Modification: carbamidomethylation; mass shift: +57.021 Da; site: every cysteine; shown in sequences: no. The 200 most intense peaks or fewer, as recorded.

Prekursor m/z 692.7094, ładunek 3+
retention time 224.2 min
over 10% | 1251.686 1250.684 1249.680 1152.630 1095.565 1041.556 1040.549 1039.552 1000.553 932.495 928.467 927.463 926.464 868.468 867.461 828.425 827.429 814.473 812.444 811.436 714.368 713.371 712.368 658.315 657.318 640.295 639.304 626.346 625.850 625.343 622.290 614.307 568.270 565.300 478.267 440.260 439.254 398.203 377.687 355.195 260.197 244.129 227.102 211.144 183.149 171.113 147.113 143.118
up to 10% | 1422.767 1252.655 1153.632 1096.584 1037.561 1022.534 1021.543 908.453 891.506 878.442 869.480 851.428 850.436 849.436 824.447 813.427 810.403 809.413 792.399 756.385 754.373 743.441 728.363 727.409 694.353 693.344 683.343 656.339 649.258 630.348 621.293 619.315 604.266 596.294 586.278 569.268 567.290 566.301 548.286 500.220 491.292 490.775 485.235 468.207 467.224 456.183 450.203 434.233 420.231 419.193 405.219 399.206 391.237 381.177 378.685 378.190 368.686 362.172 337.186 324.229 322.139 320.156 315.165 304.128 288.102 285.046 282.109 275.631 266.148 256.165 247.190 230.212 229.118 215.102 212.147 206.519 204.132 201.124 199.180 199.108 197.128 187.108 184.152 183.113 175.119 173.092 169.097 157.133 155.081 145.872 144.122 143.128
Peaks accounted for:
147.11	y1 +K
260.20	y2 +L
391.24	y3 +M
478.27	y4 +S
565.30	y5 +S
712.37	y6 +F
811.44	y7 +V
926.46	y8 +D
1039.55	y9 +L
1152.63	y10 +L
1249.68	y11 +P
625.34	y11 2+
756.39	b7
827.43	b8 +A
1037.56	b10 +PL
908.45	y8-H2O
1021.54	y9-H2O
809.41	b8-H2O
810.40	b8-NH3
304.13	int. FSS-H2O
322.14	int. FSS
324.23	int. PLL
337.19	int. PEK-H2O
355.20	int. PEK
362.17	int. DVF
419.19	int. SSML
439.25	int. PLLD
440.26	int. PLLD isotope
566.30	y5 isotope
625.85	y11 2+ isotope
626.35	y11 2+ 2nd isotope
713.37	y6 isotope
714.37	y6 2nd isotope
812.44	y7 isotope
828.43	b8 isotope
927.46	y8 isotope
928.47	y8 2nd isotope
1040.55	y9 isotope
1041.56	y9 2nd isotope
1153.63	y10 isotope
1250.68	y11 isotope
1251.69	y11 2nd isotope
Peptide matches:
* [Carbamyl]-AVPEKSTAPLLDVFSSMLK (good, 90%)
* AVPEK[Carbamyl]STAPLLDVFSSMLK (speculative, 5%)
PTMs: carbamylation on the N-terminus | Calculated mass: 2075.0973 Da | Precursor error: +4.4 ppm | Share of listed intensity explained: 53% | Bond coverage: 12 of 18 | From protein: Death-inducer obliterator 1 (DIDO1, Q9BTC0) | Protein positions: 820-838 | Observed mass: 2075.106 Da | Residues whose order the peaks leave open: A1-T7

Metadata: Sample organism: Homo sapiens. Digestion: trypsin. Spectra were acquired by HCD fragmentation.